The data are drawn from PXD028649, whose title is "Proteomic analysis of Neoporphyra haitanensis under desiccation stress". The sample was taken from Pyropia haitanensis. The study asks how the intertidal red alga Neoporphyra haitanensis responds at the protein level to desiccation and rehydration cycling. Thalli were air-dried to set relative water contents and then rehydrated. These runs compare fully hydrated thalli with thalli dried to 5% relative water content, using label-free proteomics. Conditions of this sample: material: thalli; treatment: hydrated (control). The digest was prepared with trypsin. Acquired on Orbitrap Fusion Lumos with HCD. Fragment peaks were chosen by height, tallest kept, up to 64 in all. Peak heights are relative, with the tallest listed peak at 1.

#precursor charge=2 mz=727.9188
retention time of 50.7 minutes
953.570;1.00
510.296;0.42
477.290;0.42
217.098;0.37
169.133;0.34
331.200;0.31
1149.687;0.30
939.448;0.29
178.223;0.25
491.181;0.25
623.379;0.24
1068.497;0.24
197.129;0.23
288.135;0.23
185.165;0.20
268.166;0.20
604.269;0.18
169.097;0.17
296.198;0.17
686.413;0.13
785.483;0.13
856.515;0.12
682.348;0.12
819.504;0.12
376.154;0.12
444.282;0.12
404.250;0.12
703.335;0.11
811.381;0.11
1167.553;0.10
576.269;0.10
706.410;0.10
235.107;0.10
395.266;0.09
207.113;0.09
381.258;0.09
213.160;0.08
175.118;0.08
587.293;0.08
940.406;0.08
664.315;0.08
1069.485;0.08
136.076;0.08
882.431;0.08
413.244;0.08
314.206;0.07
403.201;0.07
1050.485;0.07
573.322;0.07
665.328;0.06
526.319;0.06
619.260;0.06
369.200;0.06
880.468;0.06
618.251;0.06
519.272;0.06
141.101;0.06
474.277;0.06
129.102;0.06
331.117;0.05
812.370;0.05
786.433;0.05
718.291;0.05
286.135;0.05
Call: FSAPVPAVLEIPSK
ID confidence: 0.99
Modified residues: none
Calculated mass: 1453.8181 Da
Mass error: +3.4 ppm
Explained intensity: 46%
Cleavages seen: 10 of 13
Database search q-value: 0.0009
Protein match: Uncharacterized protein (I4F81_004005, A0ACC3BTQ2)
Residues: 93-106
Labelled peaks: 953.570 y_9; 510.296 PAVLE internal; 477.290 y_9^2; 217.098 b_2-H2O; 331.200 y_3; 1149.687 y_11; 623.379 PAVLEI internal; 288.135 b_3-H2O; 268.166 APV internal; 686.413 y_6; 785.483 y_7; 856.515 y_8; 444.282 y_4; 235.107 b_2; 207.113 a_2; 403.201 b_4; 573.322 y_5; 129.102 y_1-H2O